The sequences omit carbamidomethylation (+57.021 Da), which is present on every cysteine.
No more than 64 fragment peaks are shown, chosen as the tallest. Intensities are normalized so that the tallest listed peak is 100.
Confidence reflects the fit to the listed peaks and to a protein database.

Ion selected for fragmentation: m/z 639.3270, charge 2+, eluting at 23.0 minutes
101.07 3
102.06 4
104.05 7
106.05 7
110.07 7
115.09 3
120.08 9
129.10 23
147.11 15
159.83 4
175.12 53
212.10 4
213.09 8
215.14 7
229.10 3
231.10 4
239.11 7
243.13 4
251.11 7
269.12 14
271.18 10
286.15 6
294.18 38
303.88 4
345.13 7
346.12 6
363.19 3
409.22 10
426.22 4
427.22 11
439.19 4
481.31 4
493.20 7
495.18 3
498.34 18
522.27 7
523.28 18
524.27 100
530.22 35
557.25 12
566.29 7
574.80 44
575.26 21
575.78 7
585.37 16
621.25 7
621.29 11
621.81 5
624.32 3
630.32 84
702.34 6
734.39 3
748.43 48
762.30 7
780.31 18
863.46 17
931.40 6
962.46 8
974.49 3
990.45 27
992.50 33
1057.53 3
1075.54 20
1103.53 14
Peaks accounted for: [(175.12, "y1 +R"), (498.34, "y4 +PLI"), (585.37, "y5 +S"), (748.43, "y6 +Y"), (863.46, "y7 +D"), (992.50, "y8 +E"), (574.80, "y9++ +R"), (286.15, "b2 +ER"), (530.22, "b4 +ED"), (780.31, "b6 +YS"), (439.19, "b7++ +P"), (990.45, "b8 +L"), (1103.53, "b9 +I"), (271.18, "y2-NH3"), (481.31, "y4-NH3"), (974.49, "y8-H2O"), (566.29, "y9-NH3++"), (269.12, "b2-NH3"), (762.30, "b6-H2O"), (102.06, "a1"), (962.46, "a8"), (1075.54, "a9"), (630.32, "parent-H2O++")]
Interpretation: EREDYSPLIR
Assignment confidence: high
PTMs: none; Formula: C55H88N16O19; Mass error: -1.3 ppm; Cleavages seen: 9 of 9; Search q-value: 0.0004; From protein: Ubiquitin-protein ligase E3A (UBE3A, Q05086); Residues the ladder does not order: none

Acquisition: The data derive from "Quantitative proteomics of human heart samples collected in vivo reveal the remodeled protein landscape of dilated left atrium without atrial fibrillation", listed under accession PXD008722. Source organism: Homo sapiens. Sample conditions: material: right atrium biopsy; clinical group: mitral valve regurgitation; fraction: 8. Proteolysis: trypsin. Fragmentation was carried out by HCD, with Q Exactive as the instrument.